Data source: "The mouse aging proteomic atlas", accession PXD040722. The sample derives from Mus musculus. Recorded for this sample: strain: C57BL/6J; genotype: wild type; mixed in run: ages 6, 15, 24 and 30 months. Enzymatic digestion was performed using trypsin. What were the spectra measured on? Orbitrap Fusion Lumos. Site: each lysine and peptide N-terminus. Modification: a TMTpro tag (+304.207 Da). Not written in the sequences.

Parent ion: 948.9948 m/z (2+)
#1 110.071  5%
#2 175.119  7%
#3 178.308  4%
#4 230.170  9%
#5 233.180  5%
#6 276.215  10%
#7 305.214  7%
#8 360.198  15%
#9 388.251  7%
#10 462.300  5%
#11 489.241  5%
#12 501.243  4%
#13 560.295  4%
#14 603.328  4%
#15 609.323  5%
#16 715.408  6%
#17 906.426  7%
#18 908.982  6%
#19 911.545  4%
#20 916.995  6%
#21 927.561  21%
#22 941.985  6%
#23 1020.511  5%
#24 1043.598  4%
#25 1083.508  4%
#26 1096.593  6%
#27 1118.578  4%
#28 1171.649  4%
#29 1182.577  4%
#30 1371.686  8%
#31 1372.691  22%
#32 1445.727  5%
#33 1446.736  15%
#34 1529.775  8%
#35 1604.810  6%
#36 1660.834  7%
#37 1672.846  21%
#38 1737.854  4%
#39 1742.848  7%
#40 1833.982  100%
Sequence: M[+15.9949]GW[+31.9898]QDIVLLEQGR
Confidence: 85%
Mass error: +0.8 ppm | Cleavages seen: 7 of 12 | Protein match: Pyruvate dehydrogenase phosphatase regulatory subunit, mitochondrial (Pdpr, Q7TSQ8) | Location: 63-75 | Species: Mus musculus | Measured neutral mass: 1895.975 Da
Annotation:
- y1, 175.119
- tag ion, 305.214
- y3, 360.198
- y4, 489.241
- y6, 715.408
- b5-CH4SO, 906.426
- prec-CH4SO^2, 916.995
- y8, 927.561
- b6, 1083.508
- b7-CH4SO, 1118.578
- b7, 1182.577
- y11-NH3, 1371.686
- y12, 1445.727